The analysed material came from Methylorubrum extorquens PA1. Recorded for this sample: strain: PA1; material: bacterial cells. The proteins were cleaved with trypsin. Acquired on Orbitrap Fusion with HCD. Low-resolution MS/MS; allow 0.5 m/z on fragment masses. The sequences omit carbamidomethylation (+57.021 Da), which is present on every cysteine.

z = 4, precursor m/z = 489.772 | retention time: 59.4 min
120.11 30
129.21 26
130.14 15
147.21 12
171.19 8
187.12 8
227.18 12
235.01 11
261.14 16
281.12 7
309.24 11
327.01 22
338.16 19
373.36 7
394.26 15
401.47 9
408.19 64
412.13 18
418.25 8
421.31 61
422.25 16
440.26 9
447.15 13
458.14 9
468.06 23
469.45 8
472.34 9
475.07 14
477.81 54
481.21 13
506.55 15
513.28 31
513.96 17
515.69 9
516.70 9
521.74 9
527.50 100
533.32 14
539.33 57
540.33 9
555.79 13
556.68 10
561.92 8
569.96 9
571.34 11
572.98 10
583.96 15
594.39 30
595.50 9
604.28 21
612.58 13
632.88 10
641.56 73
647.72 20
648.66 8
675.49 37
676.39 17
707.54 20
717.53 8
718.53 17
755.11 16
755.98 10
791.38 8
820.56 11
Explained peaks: y1 +K 147.21 | y4 +GFG 408.19 | y7 +PGI 675.49 | b8^2+ 421.31 | b9^2+ +I 477.81 | b10^2+ +V 527.50 | b11^2+ +L 583.96 | b12^2+ +D 641.56 | b14^2+ +PG 718.53 | y2-NH3 187.12 | imm. F 120.11 | y7 isotope 676.39
Matches:
  RAGIRDGDIVLDPGIGFGK: 0.90
Modified residues: none
Elemental formula: C86H142N26O26
Monoisotopic mass: 1955.0589 Da
Bond coverage: 8 of 18
Residues whose order the peaks leave open: R1-D8, P13-G14, G16-G18